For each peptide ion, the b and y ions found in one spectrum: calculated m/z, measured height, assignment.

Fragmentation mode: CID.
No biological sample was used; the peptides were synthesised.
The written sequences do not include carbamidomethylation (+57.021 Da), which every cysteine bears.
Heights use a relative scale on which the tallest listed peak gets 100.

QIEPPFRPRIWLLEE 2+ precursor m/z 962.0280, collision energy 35
277.10 1 y(2)
371.19 1 b(3)
390.19 1 y(3)
434.74 1 b(7)^2+
468.25 1 b(4)
479.77 1 y(7)^2+
483.26 1 b(8)^2+
503.27 1 y(4)
528.30 1 y(8)^2+
561.31 1 b(9)^2+
565.30 1 b(5)
606.35 1 y(9)^2+
689.35 1 y(5)
710.90 1 b(11)^2+
712.37 4 b(6)
728.41 1 y(11)^2+
767.44 2 b(12)^2+
776.94 100 y(12)^2+
802.43 1 y(6)
823.98 3 b(13)^2+
841.46 2 y(13)^2+
868.47 2 b(7)
888.50 17 b(14)^2+
898.00 6 y(14)^2+
965.52 1 b(8)
1055.59 4 y(8)
1121.62 1 b(9)
1211.69 1 y(9)
1234.71 1 b(10)
1358.76 1 y(10)
1420.78 1 b(11)
1455.81 1 y(11)
1533.87 1 b(12)
1552.86 1 y(12)
1646.95 1 b(13)
1681.91 1 y(13)

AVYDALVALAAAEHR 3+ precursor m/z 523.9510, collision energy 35
171.11 60 b(2)
175.12 1 y(1)
221.11 1 y(3)^2+
292.15 1 y(5)^2+
312.18 2 y(2)
327.67 1 y(6)^2+
334.18 11 b(3)
384.21 2 y(7)^2+
419.73 6 y(8)^2+
441.22 2 y(3)
449.20 5 b(4)
469.26 17 y(9)^2+
512.26 3 y(4)
525.81 1 y(10)^2+
561.32 45 y(11)^2+
583.29 5 y(5)
618.84 100 y(12)^2+
633.32 3 b(6)
654.33 4 y(6)
698.37 1 b(14)^2+
700.37 32 y(13)^2+
732.39 2 b(7)
749.90 26 y(14)^2+
767.42 2 y(7)
803.43 1 b(8)
838.45 2 y(8)
916.51 1 b(9)
937.52 1 y(9)
987.55 1 b(10)
1058.59 1 b(11)
1129.63 1 b(12)

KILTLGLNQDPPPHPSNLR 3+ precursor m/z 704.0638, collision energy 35
228.66 1 b(4)^2+
242.19 1 b(2)
245.14 1 y(4)^2+
285.20 1 b(5)^2+
288.20 1 y(2)
293.67 1 y(5)^2+
313.72 1 b(6)^2+
355.27 1 b(3)
362.20 3 y(6)^2+
370.26 1 b(7)^2+
402.25 1 y(3)
410.72 7 y(7)^2+
427.28 1 b(8)^2+
456.32 1 b(4)
459.25 12 y(8)^2+
489.28 1 y(4)
491.31 1 b(9)^2+
507.78 100 y(9)^2+
565.29 1 y(10)^2+
569.40 2 b(5)
586.33 6 y(5)
597.35 1 b(11)^2+
626.42 1 b(6)
629.32 3 y(11)^2+
686.34 18 y(12)^2+
694.40 1 b(13)^2+
723.39 1 y(6)
739.51 1 b(7)
771.39 3 y(14)^2+
811.46 1 b(15)^2+
820.44 6 y(7)
827.94 1 y(15)^2+
853.55 1 b(8)
878.46 3 y(16)^2+
917.50 1 y(8)
935.00 4 y(17)^2+
968.54 2 b(18)^2+
981.61 1 b(9)
991.54 1 y(18)^2+
1014.55 2 y(9)
1096.64 57 b(10)
1129.57 1 y(10)
1193.69 1 b(11)
1371.68 1 y(12)

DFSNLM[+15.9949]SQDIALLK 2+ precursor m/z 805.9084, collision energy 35
260.20 17 y(2)
263.10 4 b(2)
350.13 4 b(3)
373.28 22 y(3)
400.75 1 y(7)^2+
444.26 54 y(8)^2+
444.32 54 y(4)
464.18 4 b(4)
557.40 17 y(5)
574.32 7 y(10)^2+
577.26 50 b(5)
631.34 18 y(11)^2+
672.43 25 y(6)
674.86 76 y(12)^2+
724.30 38 b(6)
748.39 7 y(13)^2+
800.49 1 y(7)
887.52 100 y(8)
939.39 8 b(8)
1034.56 91 y(9)
1054.41 7 b(9)
1147.64 38 y(10)
1167.50 26 b(10)
1238.54 23 b(11)
1261.68 14 y(11)
1348.71 7 y(12)
1351.62 26 b(12)
1464.70 28 b(13)

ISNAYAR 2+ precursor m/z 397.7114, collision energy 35
175.12 6 y(1)
201.12 38 b(2)
240.63 1 y(4)^2+
246.16 7 y(2)
297.65 11 y(5)^2+
315.17 5 b(3)
341.17 5 y(6)^2+
386.20 22 b(4)
409.22 37 y(3)
480.26 23 y(4)
549.27 3 b(5)
594.30 100 y(5)
620.30 1 b(6)
681.33 40 y(6)

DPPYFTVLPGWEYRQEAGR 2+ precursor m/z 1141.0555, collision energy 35
560.28 2 y(5)
620.27 2 b(5)
626.30 1 y(10)^2+
716.38 3 y(6)
721.32 6 b(6)
731.37 1 y(12)^2+
820.39 12 b(7)
831.42 3 y(14)^2+
861.42 2 b(14)^2+
879.44 31 y(7)
925.45 1 b(15)^2+
933.47 19 b(8)
986.49 36 y(16)^2+
989.97 5 b(16)^2+
1008.49 7 y(8)
1025.49 4 b(17)^2+
1030.52 9 b(9)
1035.02 100 y(17)^2+
1054.00 16 b(18)^2+
1087.55 23 b(10)
1194.57 1 y(9)
1251.59 2 y(10)
1348.64 26 y(11)
1402.67 9 b(12)
1461.72 5 y(12)
1560.79 5 y(13)
1661.84 4 y(14)
1721.83 4 b(14)
1808.91 1 y(15)
1849.89 2 b(15)
1971.97 2 y(16)
1978.93 9 b(16)

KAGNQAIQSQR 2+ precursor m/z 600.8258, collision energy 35
175.12 13 y(1)
200.14 8 b(2)
250.13 3 b(5)^2+
257.16 4 b(3)
303.18 9 y(2)
316.18 3 y(5)^2+
371.20 9 b(4)
390.21 35 y(3)
472.75 9 y(8)^2+
501.26 27 y(9)^2+
518.27 100 y(4)
536.78 26 y(10)^2+
570.30 18 b(6)
631.35 36 y(5)
683.38 25 b(7)
702.39 54 y(6)
811.44 25 b(8)
830.45 28 y(7)
898.47 2 b(9)
944.49 27 y(8)
1001.51 68 y(9)
1026.53 34 b(10)
1072.55 45 y(10)

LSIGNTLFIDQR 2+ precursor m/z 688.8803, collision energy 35
201.12 1 b(2)
303.18 50 y(2)
314.21 1 b(3)
371.23 6 b(4)
418.20 59 y(3)
485.27 5 b(5)
503.77 1 y(8)^2+
531.29 49 y(4)
532.28 14 y(9)^2+
586.32 9 b(6)
588.82 57 y(10)^2+
632.34 3 y(11)^2+
678.36 100 y(5)
699.40 5 b(7)
791.44 47 y(6)
846.47 7 b(8)
892.49 22 y(7)
959.56 10 b(9)
1006.53 17 y(8)
1063.55 42 y(9)
1074.58 23 b(10)
1176.64 5 y(10)
1202.64 2 b(11)
1263.67 1 y(11)